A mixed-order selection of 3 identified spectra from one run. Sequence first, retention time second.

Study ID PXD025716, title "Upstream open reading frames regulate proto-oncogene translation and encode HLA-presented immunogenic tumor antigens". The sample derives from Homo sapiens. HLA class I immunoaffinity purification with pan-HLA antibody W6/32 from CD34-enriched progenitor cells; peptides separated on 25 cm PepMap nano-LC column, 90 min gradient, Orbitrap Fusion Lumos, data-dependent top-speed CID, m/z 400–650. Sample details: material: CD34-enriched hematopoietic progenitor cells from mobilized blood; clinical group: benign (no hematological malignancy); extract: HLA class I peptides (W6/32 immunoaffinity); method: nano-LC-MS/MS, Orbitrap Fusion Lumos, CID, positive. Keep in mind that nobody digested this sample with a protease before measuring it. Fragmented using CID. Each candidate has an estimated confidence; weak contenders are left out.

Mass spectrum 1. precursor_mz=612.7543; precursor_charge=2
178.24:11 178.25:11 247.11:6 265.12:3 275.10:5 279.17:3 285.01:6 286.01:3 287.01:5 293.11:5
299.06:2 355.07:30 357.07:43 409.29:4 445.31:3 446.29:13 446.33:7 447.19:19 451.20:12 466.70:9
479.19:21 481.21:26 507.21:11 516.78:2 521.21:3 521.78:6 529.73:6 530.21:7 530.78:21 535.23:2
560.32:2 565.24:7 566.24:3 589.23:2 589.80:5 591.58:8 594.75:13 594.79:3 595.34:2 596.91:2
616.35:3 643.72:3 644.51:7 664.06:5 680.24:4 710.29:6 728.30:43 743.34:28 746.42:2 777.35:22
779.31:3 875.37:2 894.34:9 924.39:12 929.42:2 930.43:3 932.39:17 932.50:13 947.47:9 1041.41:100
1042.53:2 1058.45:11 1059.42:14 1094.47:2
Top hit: EYGFYHDFF
Probability: 99%
Other candidates: none
Peak annotations: 565.24 -> y4, 728.30 -> y5, 875.37 -> y6, 932.39 -> y7, 466.70 -> y7^2+, 293.11 -> b2, 1059.42 -> b8, 530.21 -> b8^2+, 710.29 -> y5-18, 275.10 -> b2-18, 479.19 -> b4-18, 779.31 -> b6-18, 894.34 -> b7-18, 1041.41 -> b8-18, 521.21 -> b8-18^2+, 265.12 -> a2
Probable co-eluting peptide: AEVM(+15.99)PAQWEF (2+, m/z 612.27): 447.19 -> b4, 481.21 -> y3, 743.34 -> b7, 777.35 -> y6, 924.39 -> y7, 929.42 -> b8, 1058.45 -> b9
RT: 81.6 min

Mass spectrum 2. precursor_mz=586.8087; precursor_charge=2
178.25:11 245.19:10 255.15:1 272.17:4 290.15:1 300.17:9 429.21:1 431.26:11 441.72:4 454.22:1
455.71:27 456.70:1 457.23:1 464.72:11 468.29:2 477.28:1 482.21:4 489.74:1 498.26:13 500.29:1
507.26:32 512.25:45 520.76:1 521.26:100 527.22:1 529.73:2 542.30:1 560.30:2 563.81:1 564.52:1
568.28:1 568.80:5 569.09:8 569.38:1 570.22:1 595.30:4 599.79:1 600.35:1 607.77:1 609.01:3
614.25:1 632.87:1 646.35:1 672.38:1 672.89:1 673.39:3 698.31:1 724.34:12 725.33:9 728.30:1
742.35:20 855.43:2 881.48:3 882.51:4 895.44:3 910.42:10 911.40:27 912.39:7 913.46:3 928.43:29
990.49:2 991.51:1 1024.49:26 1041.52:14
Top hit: QYAHLEWLL
Probability: 99%
Other candidates: none
Peak annotations: 245.19 -> y2, 431.26 -> y3, 560.30 -> y4, 673.39 -> y5, 881.48 -> y7, 742.35 -> b6, 928.43 -> b7, 464.72 -> b7^2+, 1041.52 -> b8, 521.26 -> b8^2+, 542.30 -> y4-18, 482.21 -> b4-18, 595.30 -> b5-18, 724.34 -> b6-18, 725.33 -> b6-17, 910.42 -> b7-18, 911.40 -> b7-17, 455.71 -> b7-18^2+, 1024.49 -> b8-17, 512.25 -> b8-18^2+, 272.17 -> int WL-28, 300.17 -> int WL, 429.21 -> int LEW
RT: 82.9 min

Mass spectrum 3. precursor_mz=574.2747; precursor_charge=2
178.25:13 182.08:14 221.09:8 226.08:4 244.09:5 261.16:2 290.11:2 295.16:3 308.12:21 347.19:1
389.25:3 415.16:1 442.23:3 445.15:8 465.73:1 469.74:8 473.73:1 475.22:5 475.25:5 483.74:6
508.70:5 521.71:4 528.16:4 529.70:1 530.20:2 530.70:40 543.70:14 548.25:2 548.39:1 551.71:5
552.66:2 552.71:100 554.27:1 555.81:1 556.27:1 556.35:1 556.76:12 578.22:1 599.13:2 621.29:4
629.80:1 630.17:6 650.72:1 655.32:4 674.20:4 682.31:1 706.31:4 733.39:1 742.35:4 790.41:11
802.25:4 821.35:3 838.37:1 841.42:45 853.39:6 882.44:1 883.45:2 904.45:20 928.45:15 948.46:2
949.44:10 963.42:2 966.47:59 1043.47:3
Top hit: NENGYKFLY
Probability: 99%
Other candidates: none
Peak annotations: 182.08 -> y1, 295.16 -> y2, 442.23 -> y3, 733.39 -> y5, 790.41 -> y6, 904.45 -> y7, 244.09 -> b2, 415.16 -> b4, 578.22 -> b5, 706.31 -> b6, 853.39 -> b7, 966.47 -> b8, 483.74 -> b8^2+, 226.08 -> b2-18, 948.46 -> b8-18, 949.44 -> b8-17, 475.22 -> b8-17^2+, 389.25 -> int KFL
RT: 55.3 min